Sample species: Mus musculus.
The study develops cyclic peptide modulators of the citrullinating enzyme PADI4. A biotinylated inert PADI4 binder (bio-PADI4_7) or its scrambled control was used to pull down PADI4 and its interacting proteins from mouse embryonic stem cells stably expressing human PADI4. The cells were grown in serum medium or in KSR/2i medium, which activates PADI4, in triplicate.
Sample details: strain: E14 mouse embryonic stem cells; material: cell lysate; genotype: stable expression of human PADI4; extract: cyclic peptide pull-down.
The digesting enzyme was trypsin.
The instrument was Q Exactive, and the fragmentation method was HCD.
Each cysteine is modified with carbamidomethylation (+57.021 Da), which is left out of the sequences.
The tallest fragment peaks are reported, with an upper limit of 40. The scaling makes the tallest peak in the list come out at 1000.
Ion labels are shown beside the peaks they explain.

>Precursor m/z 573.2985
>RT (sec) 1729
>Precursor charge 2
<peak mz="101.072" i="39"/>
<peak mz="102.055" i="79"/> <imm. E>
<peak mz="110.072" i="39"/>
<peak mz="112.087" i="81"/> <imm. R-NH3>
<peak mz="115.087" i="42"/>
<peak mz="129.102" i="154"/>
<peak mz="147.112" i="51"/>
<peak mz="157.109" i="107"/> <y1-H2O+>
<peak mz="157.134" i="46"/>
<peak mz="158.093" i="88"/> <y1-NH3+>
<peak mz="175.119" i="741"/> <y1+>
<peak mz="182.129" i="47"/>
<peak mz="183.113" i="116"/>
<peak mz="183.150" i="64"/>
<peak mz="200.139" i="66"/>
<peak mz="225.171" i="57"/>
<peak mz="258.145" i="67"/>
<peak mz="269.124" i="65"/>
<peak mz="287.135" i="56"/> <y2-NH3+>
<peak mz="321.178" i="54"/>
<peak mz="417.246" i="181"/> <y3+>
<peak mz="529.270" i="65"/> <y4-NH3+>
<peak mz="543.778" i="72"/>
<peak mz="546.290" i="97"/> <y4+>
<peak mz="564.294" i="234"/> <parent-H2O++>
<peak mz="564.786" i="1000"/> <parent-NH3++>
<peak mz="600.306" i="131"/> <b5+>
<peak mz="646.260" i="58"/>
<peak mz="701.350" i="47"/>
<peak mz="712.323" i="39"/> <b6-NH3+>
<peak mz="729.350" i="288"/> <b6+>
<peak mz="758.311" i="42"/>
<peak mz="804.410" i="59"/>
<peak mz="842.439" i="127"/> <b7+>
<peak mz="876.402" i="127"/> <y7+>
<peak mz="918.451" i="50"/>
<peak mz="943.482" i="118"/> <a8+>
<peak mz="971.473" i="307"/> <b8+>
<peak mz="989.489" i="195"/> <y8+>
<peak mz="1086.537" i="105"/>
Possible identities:
#1 RLSNEELER	99%
Theoretical neutral mass: 1144.5836 Da | Share of listed intensity explained: 75% | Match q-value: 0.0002 | Protein: Isoleucine--tRNA ligase, cytoplasmic (Iars1, Q8BU30) | Residues: 918-926 | Stretches of unproven order: S3-E5